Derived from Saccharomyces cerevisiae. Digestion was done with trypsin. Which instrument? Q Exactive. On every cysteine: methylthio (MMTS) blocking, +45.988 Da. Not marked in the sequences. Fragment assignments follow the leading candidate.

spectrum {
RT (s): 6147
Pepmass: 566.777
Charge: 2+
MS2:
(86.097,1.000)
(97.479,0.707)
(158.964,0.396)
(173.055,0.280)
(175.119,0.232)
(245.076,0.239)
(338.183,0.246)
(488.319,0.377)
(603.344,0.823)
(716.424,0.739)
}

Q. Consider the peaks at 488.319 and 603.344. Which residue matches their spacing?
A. A residue mass of 115.027, that of aspartate (D), matches the observed gap of 115.025.

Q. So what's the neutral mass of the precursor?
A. 1131.539 Da; that is (m/z − 1.00728) times 2.

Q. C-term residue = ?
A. Arginine, symbol R.

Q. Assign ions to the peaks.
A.
imm L/I 86.10
b2 173.06
y1 175.12
internal-DE 245.08
y4 488.32
y5 603.34
y6 716.42

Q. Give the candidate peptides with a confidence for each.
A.
1) GDDELDSLIR	0.99

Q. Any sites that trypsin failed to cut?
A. It has none.

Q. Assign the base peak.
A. mz=86.097; ion=imm L/I; description=the immonium ion of leucine or isoleucine